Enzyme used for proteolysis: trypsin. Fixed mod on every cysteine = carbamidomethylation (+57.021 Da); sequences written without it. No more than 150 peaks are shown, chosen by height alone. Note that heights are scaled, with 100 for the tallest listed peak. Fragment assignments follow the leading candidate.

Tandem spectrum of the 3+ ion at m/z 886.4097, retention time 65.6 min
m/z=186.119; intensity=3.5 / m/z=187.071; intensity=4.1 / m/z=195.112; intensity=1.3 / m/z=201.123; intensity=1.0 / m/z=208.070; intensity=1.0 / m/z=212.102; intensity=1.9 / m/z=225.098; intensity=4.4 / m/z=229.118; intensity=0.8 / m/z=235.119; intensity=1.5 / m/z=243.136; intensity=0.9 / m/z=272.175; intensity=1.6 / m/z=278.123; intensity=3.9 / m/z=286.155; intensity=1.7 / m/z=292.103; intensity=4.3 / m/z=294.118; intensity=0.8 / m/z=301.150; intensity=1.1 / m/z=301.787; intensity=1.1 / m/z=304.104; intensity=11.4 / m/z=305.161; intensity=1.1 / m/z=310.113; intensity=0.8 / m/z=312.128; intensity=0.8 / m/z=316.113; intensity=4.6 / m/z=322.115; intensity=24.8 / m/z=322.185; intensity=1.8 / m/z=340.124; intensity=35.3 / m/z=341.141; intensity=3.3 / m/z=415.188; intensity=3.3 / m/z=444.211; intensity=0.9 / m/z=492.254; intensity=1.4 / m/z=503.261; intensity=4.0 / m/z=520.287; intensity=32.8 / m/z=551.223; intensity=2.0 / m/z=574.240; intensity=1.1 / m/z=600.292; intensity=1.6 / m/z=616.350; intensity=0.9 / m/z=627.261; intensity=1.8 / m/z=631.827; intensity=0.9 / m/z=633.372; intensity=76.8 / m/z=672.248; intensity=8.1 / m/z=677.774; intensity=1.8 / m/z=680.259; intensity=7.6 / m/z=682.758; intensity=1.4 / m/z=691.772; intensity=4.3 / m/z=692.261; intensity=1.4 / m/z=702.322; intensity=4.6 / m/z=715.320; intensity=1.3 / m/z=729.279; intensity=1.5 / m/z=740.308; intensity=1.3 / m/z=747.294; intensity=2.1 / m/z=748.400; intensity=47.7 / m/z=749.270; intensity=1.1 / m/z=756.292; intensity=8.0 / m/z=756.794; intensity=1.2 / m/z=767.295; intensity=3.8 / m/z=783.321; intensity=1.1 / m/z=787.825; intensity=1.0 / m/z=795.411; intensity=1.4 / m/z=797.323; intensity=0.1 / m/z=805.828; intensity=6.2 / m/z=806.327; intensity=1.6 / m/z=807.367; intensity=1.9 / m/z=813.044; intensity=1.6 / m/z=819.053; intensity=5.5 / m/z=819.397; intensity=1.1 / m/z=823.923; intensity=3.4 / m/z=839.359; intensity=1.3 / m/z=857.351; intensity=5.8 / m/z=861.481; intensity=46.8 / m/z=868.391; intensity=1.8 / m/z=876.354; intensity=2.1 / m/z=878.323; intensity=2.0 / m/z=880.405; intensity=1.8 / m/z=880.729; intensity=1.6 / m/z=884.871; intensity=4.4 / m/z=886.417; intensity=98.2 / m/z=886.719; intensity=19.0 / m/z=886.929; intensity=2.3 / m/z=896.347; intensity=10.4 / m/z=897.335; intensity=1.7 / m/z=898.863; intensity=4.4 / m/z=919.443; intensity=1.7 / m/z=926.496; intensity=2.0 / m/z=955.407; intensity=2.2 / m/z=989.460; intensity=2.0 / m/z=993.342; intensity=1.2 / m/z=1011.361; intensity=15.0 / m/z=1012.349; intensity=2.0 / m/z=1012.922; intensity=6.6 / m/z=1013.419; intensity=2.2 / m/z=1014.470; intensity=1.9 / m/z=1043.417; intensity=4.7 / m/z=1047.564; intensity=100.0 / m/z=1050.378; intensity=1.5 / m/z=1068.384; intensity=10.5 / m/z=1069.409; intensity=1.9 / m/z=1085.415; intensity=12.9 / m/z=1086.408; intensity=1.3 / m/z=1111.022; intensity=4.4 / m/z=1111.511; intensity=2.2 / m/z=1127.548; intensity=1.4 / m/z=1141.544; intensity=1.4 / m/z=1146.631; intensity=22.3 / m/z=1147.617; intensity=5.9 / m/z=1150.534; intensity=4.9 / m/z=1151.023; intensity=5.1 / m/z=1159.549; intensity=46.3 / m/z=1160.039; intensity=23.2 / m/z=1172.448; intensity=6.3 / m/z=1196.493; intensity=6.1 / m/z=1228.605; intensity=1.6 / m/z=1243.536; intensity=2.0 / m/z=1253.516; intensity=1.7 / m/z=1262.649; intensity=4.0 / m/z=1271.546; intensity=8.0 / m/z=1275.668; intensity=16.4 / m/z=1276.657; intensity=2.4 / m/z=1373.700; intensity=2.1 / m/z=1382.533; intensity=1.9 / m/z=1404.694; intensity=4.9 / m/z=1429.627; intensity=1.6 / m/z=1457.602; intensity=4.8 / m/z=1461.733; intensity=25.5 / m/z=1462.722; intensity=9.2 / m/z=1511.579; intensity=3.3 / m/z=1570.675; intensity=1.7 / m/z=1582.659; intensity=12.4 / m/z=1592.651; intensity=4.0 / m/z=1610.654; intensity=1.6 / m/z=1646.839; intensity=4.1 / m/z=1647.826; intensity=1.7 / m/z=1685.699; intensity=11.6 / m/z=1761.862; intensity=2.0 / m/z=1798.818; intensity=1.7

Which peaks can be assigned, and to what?
322.19 y2+ +FR | 520.29 y4+ +PT | 633.37 y5+ +L | 748.40 y6+ +D | 861.48 y7+ +I | 1047.56 y8+ +W | 1146.63 y9+ +V | 1275.67 y10+ +E | 1404.69 y11+ +E | 1461.73 y12+ +G | 795.41 y13++ +K | 1646.84 y14+ +G | 823.92 y14++ | 1761.86 y15+ +D | 989.46 y17++ +SE | 1111.02 y19++ +NE | 1159.55 y20++ +P | 819.05 y21+++ +H | 340.12 b3+ +DSH | 551.22 b5+ +PN | 680.26 b6+ +E | 767.30 b7+ +S | 896.35 b8+ +E | 1011.36 b9+ +D | 1068.38 b10+ +G | 1196.49 b11+ +K | 1253.52 b12+ +G | 627.26 b12++ | 1382.53 b13+ +E | 691.77 b13++ | 1511.58 b14+ +E | 756.29 b14++ | 1610.65 b15+ +V | 805.83 b15++ | 898.86 b16++ +W | 955.41 b17++ +I | 1012.92 b18++ +D | 305.16 y2-NH3+ | 503.26 y4-NH3+ | 616.35 y5-NH3+ | 1150.53 y20-H2O++ | 322.12 b3-H2O+ | 749.27 b7-H2O+ | 878.32 b8-H2O+ | 993.34 b9-H2O+ | 1050.38 b10-H2O+ | 682.76 b13-H2O++ | 747.29 b14-H2O++ | 1592.65 b15-H2O+ | 797.32 b15-NH3++ | 312.13 a3+ | 1582.66 a15+ | 880.41 precursor-H2O+++ | 880.73 precursor-NH3+++ | 187.07 internal-GE | 201.12 internal-EV-CO | 212.10 internal-PN | 225.10 internal-SH | 229.12 internal-EV | 235.12 internal-HP | 286.16 internal-VW | 301.15 internal-DGK | 316.11 internal-GEE | 444.21 internal-KGEE | 672.25 internal-PNESED | 756.79 b14++ isotope | 806.33 b15++ isotope | 1013.42 b18++ isotope

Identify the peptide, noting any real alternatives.
DSHPNESEDGKGEEVWIDLPTFR - 99%